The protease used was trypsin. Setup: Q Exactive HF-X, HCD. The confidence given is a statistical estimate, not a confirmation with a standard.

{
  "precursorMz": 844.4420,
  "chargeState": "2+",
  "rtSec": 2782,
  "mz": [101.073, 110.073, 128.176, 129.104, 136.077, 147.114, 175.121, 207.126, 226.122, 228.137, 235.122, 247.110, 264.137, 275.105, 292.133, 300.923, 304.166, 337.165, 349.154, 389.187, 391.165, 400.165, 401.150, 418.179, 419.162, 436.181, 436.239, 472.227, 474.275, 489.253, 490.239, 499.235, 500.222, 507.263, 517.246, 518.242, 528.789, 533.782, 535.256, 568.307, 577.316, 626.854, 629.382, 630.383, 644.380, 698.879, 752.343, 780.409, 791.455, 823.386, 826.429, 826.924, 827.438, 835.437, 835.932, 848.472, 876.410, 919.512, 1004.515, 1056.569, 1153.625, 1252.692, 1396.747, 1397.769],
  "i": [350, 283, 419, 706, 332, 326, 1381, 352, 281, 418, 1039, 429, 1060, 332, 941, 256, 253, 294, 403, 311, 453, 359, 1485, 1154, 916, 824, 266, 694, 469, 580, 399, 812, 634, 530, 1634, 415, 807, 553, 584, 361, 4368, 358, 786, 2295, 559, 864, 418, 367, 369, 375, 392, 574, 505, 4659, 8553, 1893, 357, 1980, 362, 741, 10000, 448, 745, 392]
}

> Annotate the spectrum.
y11: 1153.625
p-NH3²⁺: 835.932
p-H2O²⁺: 835.437
y11²⁺: 577.316
y9: 919.512
y8: 848.472
b5-H2O: 517.246
y1: 175.121
b4-H2O: 418.179
a2: 264.137
int PH: 235.122
b2: 292.133
b4-NH3: 419.162
y14²⁺: 698.879
b4: 436.181
y10²⁺: 528.789
y14: 1396.747
y10: 1056.569
b5: 535.256
y6: 644.380
a5: 507.263
y4: 474.275
y12: 1252.692
b7-NH3: 752.343
int GLG: 228.137
b3: 349.154
b8-NH3: 823.386
y7: 791.455
y15²⁺: 780.409
y11-H2O²⁺: 568.307
y12²⁺: 626.854
int PH-CO: 207.126
a1: 101.073
b2-NH3: 275.105
Y immonium: 136.077
H immonium: 110.073
y2: 304.166

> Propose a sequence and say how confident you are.
QYGSVPHAGFGLGLER
Probability: 99%

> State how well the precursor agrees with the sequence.
The calculated value is m/z 844.4312, and the resulting error is +12.8 ppm.